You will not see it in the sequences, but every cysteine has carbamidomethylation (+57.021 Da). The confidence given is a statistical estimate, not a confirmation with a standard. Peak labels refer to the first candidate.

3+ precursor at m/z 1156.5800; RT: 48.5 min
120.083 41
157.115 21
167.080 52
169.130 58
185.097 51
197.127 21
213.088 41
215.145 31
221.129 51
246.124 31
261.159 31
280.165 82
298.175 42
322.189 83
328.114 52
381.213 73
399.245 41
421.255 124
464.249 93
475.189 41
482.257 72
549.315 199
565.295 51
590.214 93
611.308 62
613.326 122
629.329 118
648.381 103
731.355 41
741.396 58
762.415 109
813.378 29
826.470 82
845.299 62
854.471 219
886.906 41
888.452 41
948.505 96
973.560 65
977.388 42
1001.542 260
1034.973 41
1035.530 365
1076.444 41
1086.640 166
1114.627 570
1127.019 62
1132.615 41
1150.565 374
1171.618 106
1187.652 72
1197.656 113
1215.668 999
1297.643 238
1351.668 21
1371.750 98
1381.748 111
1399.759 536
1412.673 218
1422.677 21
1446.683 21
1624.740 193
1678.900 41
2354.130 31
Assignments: 1215.668: b10, 1114.627: b9, 1399.759: b12, 1150.565: y9, 1035.530: y8, 1001.542: b8, 1297.643: y10, 854.471: b7, 1412.673: y11, 549.315: y4, 1624.740: y13, 421.255: y3, 613.326: b5, 629.329: int(PSPVTF), 1197.656: b10-H2O, 1381.748: b12-H2O, 762.415: y6, 648.381: y5, 948.505: y7, 590.214: int(PDDFD), 322.189: y2, 280.165: int(PVT-H2O), 381.213: int(PSPV), 482.257: int(PSPVT), 1127.019: y19(2+), 741.396: b6, 328.114: int(PDD), 298.175: int(PVT), 120.083: immonium F, 213.088: int(PD), 1034.973: y17(2+), 1678.900: b15-H2O, 261.159: int(IF), 2354.130: y20, 197.127: int(PV)
Proposed sequence: LRDLDQIFITPSPVTFPDDFDSWNVQVFR - 99%
Modified residues: none; Formula: C161H235N39O47; Theoretical neutral mass: 3466.7198 Da; Mass error: -0.5 ppm; Share of listed intensity explained: 79%; Cleavages seen: 18 of 28; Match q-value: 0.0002; Source protein: Phospholipase D (E5676_scaffold655G001730, A0A5D3E0E7); Location: 437-465; Residues whose order the peaks leave open: L1-D5, P11-S12, P13-F16, P17-D18, F28-R29

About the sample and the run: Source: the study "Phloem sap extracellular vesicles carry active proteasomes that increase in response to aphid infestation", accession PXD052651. Organism: Cucumis melo var. momordica. The sample: material: phloem sap extracellular vesicles. Peptides were produced with trypsin as the protease. Spectrometer: TripleTOF 5600.